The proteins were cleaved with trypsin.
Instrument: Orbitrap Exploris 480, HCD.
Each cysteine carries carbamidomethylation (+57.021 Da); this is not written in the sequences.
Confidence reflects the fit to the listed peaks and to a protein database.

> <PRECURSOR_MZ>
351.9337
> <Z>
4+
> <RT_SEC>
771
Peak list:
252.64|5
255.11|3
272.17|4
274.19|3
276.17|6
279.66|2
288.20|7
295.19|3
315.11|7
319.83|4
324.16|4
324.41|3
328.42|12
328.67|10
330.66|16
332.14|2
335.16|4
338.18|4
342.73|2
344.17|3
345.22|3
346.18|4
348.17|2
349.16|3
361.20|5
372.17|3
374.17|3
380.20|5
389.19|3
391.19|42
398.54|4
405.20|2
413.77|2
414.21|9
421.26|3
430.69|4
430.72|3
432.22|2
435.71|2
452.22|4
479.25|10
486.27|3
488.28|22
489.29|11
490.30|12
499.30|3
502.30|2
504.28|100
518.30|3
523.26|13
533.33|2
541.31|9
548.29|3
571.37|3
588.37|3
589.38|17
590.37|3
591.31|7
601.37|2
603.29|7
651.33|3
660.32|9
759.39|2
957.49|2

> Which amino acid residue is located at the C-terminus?
R (arginine).

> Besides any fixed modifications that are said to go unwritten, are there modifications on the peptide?
No, nothing to report.

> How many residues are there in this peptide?
Its length is 12 residues.

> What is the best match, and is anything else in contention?
NPHVPTVHANYR
Match confidence: 0.99

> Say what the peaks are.
330.66 -> y5++, 523.26 -> y4+, 479.25 -> y8++, 660.32 -> y5+, 380.20 -> y6++, 452.22 -> y3+, 319.83 -> y8+++, 398.54 -> y10+++, 338.18 -> y2+, 430.72 -> y7++, 349.16 -> b3+, 957.49 -> y8+, 759.39 -> y6+

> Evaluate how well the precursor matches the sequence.
The theoretical value, m/z 351.9337, yields a relative error of -0.1 ppm.

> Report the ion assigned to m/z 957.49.
The peak at m/z 957.49 belongs to y8+, i.e. the last 8 residues (PTVHANYR), charge 1+.